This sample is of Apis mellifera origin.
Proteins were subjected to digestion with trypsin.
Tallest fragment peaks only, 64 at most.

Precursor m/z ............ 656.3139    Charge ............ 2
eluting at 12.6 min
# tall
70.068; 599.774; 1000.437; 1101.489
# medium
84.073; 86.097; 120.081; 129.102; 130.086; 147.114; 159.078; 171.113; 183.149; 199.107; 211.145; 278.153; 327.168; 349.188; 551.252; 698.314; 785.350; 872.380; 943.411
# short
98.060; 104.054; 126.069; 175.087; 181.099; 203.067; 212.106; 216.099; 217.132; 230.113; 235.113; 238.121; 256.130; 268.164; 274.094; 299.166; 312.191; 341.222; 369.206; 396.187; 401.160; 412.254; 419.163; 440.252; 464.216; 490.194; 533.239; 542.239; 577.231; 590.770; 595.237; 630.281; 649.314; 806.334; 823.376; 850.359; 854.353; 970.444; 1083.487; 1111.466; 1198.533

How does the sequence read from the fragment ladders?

Neutral precursor mass: 1310.613 Da, from m/z 656.3139 at charge 2+.

y series read C-terminus first; origin at water plus a proton (19.018):
y1 147.114: +128.096 = K
y2 278.153: +131.039 = M
y3 349.188: +71.035 = A
y4 464.216: +115.028 = D
y5 551.252: +87.036 = S
y6 698.314: +147.062 = F
y7 785.350: +87.036 = S
y8 872.380: +87.030 = S
y9 943.411: +71.031 = A
y10 1000.437: +57.026 = G
y11 1101.489: +101.052 = T
y12 1198.533: +97.044 = P
Delta (MH+ - last y): 113.09 = L/I

From a start of one proton (1.007), the b ions read from the N-terminal end:
b2 211.145: +210.138 = a gap that could be L/I + P
b3 312.191: +101.046 = T
b4 369.206: +57.015 = G
b5 440.252: +71.046 = A

The peptide in the match is LPTGASSFSDAMK, at 1310.618 Da by calculation. The masses do not tell L from I, so that choice is not read from the ladders.

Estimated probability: 99%
Peak identities: 70.068: imm. P | 86.097: imm. L/I | 104.054: imm. M | 120.081: imm. F | 129.102: y1-H2O | 130.086: y1-NH3 | 147.114: y1 | 159.078: int(TG) | 171.113: int(PT-CO) | 181.099: int(PT-H2O) | 183.149: a2 | 199.107: int(PT) | 203.067: int(SD) | 211.145: b2 | 212.106: int(TGA-H2O) | 216.099: int(GAS) | 230.113: int(TGA) | 238.121: int(PTG-H2O) | 256.130: int(PTG) | 278.153: y2 | 312.191: b3 | 327.168: int(PTGA) | 341.222: a4 | 349.188: y3 | 369.206: b4 | 412.254: a5 | 440.252: b5 | 464.216: y4 | 533.239: y5-H2O | 542.239: y11-H2O^2+ | 551.252: y5 | 590.770: y12-H2O^2+ | 599.774: y12^2+ | 698.314: y6 | 785.350: y7 | 854.353: y8-H2O | 872.380: y8 | 943.411: y9 | 1000.437: y10 | 1083.487: y11-H2O | 1101.489: y11 | 1198.533: y12